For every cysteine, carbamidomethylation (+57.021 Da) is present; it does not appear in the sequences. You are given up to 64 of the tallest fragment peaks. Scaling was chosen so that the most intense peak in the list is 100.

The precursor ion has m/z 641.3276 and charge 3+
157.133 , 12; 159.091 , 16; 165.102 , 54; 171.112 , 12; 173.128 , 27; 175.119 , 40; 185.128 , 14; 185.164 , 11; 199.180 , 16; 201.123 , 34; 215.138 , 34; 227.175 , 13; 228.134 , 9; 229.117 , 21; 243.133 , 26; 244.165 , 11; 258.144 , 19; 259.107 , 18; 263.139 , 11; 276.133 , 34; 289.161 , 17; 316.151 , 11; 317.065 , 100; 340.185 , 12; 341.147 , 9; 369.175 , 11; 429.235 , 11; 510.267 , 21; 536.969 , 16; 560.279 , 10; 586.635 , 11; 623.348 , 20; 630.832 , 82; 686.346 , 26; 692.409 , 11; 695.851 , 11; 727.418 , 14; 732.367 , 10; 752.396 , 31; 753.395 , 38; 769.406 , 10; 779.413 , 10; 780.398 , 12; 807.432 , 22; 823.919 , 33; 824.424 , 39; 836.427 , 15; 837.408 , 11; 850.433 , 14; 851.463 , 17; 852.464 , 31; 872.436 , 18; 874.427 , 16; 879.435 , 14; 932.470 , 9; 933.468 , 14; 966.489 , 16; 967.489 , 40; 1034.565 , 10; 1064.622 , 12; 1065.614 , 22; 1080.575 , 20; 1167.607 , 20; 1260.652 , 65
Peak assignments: 175.119 -> y1+ +R | 692.409 -> y5+ | 807.432 -> y6+ +D | 1034.565 -> y8+ +NI | 1260.652 -> y10+ +PE | 630.832 -> y10++ | 780.398 -> y13++ +GLE | 823.919 -> y14++ +S | 276.133 -> b2+ +FQ | 874.427 -> b15++ | 686.346 -> y11-H2O++ | 879.435 -> y15-NH3++ | 259.107 -> b2-NH3+ | 258.144 -> int(SGL) | 340.185 -> int(LEP) | 824.424 -> y14++ isotope
Peptide: FQSGLEPENIDKEFLR - 90%
Modified residues: none; Formula: C86H132N22O28; Share of listed intensity explained: 32%

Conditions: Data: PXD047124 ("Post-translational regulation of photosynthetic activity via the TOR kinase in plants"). Derived from Nicotiana benthamiana. Proteolysis: trypsin. Mass spectrometer: Q Exactive. Fragmentation method: HCD.